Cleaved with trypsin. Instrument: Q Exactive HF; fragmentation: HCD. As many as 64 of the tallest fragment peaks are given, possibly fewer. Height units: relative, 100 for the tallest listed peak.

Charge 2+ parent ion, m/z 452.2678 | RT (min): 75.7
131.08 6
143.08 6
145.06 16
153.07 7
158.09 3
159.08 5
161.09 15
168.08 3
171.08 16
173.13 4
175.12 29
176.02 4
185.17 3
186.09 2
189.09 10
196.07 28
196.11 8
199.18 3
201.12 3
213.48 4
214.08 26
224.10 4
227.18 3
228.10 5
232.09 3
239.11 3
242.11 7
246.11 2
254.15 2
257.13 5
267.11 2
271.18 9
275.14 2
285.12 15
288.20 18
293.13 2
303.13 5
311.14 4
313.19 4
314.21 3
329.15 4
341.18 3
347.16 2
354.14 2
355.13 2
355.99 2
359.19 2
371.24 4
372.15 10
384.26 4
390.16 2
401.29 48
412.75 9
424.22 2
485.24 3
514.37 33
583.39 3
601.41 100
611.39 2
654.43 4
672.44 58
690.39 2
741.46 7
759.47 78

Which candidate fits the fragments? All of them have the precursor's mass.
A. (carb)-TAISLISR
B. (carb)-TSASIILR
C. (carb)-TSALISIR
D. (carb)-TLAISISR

Selected: B, (carb)-TSASIILR.

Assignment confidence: good
Identified fragments:
| m/z | ion |
|---|---|
| 175.12 | y1 +R |
| 288.20 | y2 +L |
| 401.29 | y3 +I |
| 514.37 | y4 +I |
| 601.41 | y5 +S |
| 672.44 | y6 +A |
| 759.47 | y7 +S |
| 145.06 | b1 +(carb)-T |
| 232.09 | b2 +S |
| 303.13 | b3 +A |
| 390.16 | b4 +S |
| 158.09 | y1-NH3 |
| 271.18 | y2-NH3 |
| 384.26 | y3-NH3 |
| 583.39 | y5-H2O |
| 654.43 | y6-H2O |
| 741.46 | y7-H2O |
| 371.24 | y7-H2O 2+ |
| 214.08 | b2-H2O |
| 285.12 | b3-H2O |
| 372.15 | b4-H2O |
| 485.24 | b5-H2O |
| 275.14 | a3 |
| 131.08 | internal-SA-CO |
| 159.08 | internal-SA |
| 173.13 | internal-SI-CO |
| 199.18 | internal-II-CO |
| 201.12 | internal-SI |
| 227.18 | internal-II |
| 228.10 | internal-SAS-H2O |
| 246.11 | internal-SAS |
| 314.21 | internal-SII |
| 359.19 | internal-SASI |